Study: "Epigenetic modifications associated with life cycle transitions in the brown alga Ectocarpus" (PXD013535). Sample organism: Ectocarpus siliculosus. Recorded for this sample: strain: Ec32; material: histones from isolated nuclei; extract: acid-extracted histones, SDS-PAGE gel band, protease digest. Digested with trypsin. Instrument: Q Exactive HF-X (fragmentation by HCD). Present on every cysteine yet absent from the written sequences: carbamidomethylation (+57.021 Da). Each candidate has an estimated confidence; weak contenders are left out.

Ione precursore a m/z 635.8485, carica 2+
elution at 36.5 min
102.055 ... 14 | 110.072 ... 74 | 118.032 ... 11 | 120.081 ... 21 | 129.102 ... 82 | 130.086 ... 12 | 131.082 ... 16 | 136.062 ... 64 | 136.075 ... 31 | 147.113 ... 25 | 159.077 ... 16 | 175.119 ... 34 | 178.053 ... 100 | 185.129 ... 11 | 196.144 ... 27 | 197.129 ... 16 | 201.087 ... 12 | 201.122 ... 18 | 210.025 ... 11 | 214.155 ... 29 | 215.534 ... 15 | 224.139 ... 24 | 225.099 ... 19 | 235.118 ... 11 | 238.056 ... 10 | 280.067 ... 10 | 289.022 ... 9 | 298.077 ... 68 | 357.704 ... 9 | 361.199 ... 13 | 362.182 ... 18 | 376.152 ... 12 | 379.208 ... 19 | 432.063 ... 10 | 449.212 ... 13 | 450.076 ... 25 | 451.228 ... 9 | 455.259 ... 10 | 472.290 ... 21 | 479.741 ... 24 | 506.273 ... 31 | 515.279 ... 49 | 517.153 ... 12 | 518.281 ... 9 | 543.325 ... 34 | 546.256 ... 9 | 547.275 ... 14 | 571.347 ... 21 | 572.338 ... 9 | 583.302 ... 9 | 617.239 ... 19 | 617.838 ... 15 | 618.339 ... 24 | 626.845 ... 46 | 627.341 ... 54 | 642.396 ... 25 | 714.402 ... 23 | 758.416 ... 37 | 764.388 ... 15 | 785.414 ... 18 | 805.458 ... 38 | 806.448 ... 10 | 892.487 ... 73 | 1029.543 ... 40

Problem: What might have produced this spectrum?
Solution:
1) QIHSYVAPSLR	confident, 99%

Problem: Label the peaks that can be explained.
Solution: 110.072: Imm-H | 136.075: Imm-Y | 175.119: y1+ | 201.122: int SL | 214.155: a2+ | 224.139: b2-H2O+ | 225.099: int HS | 361.199: b3-H2O+ | 362.182: b3-NH3+ | 379.208: b3+ | 449.212: b4-NH3+ | 455.259: y4-NH3+ | 472.290: y4+ | 506.273: y9-H2O++ | 515.279: y9++ | 543.325: y5+ | 626.845: p-H2O++ | 627.341: p-NH3++ | 642.396: y6+ | 805.458: y7+ | 892.487: y8+ | 1029.543: y9+